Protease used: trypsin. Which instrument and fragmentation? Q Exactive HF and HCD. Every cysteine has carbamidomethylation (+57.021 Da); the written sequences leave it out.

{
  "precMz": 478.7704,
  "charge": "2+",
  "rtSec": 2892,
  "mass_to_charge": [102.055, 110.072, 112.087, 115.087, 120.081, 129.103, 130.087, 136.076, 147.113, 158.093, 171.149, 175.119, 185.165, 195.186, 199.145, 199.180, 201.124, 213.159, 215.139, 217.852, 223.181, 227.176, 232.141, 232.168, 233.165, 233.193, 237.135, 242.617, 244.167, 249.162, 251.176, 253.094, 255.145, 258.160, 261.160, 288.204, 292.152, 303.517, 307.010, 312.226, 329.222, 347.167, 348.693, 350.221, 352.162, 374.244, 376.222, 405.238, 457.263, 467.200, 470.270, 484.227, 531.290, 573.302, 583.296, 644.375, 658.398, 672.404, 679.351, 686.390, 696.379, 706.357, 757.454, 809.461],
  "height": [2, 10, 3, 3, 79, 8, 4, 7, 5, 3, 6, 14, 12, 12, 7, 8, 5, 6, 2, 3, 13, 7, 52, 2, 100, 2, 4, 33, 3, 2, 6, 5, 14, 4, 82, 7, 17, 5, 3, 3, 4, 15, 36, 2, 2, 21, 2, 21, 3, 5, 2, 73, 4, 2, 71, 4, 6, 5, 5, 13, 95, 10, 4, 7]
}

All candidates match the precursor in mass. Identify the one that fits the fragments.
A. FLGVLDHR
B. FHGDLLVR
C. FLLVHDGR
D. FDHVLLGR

C, namely FLLVHDGR. Matching b and y ions: 6 for A, 4 for B, 13 for C and 4 for D.

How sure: near certain, 99%
Identified fragments: 175.119 = y1; 232.141 = y2; 347.167 = y3; 484.227 = y4; 242.617 = y4++; 583.296 = y5; 292.152 = y5++; 696.379 = y6; 348.693 = y6++; 809.461 = y7; 405.238 = y7++; 261.160 = b2; 374.244 = b3; 158.093 = y1-NH3; 467.200 = y4-NH3; 679.351 = y6-NH3; 233.165 = a2; 185.165 = LV-CO internal; 199.180 = LL-CO internal; 213.159 = LV internal; 227.176 = LL internal; 237.135 = VH internal; 253.094 = HD internal; 350.221 = LVH internal; 352.162 = VHD internal; 110.072 = immonium H; 112.087 = immonium R-NH3; 120.081 = immonium F